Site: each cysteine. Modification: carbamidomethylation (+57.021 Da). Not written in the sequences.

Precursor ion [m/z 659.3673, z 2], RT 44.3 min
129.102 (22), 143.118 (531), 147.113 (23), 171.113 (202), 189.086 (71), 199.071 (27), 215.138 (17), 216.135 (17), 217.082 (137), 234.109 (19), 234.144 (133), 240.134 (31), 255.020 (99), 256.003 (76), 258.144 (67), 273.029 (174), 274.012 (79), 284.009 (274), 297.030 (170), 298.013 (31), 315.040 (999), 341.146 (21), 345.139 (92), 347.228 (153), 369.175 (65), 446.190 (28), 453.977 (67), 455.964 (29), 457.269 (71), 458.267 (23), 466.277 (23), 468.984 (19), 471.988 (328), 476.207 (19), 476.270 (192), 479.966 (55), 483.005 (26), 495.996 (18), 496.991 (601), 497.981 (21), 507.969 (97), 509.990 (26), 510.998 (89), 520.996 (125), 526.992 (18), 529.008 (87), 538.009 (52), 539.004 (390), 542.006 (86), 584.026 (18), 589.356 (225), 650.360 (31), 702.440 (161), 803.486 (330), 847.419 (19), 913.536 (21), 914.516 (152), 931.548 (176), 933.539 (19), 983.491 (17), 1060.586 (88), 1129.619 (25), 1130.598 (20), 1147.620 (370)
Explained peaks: y1 +K at 147.113; y2 +S at 234.144; y3 +L at 347.228; y4 +E at 476.270; y5 +L at 589.356; y6 +L at 702.440; y7 +T at 803.486; y8 +Q at 931.548; y8++ at 466.277; y9 +E at 1060.586; y10 +S at 1147.620; b2 +GI at 171.113; b3 +S at 258.144; y1-H2O at 129.102; y2-H2O at 216.135; y8-H2O at 913.536; y8-NH3 at 914.516; y8-H2O++ at 457.269; y10-H2O at 1129.619; y10-NH3 at 1130.598; b3-H2O at 240.134; b4-H2O at 369.175; a2 at 143.118; precursor-H2O++ at 650.360; int. SE-CO at 189.086; int. SE-H2O at 199.071; int. TL at 215.138; int. SE at 217.082; int. SEQ at 345.139; int. SEQT at 446.190
Proposed peptide: GISEQTLLELSK
Probability: 0.99
PTMs: none
Elemental formula: C57H100N14O21
Intensity explained: 46%
Bonds covered: 10 of 11
Order taken from the database: G1-I2

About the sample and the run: The sample derives from Homo sapiens. Peptide fragmentation: HCD.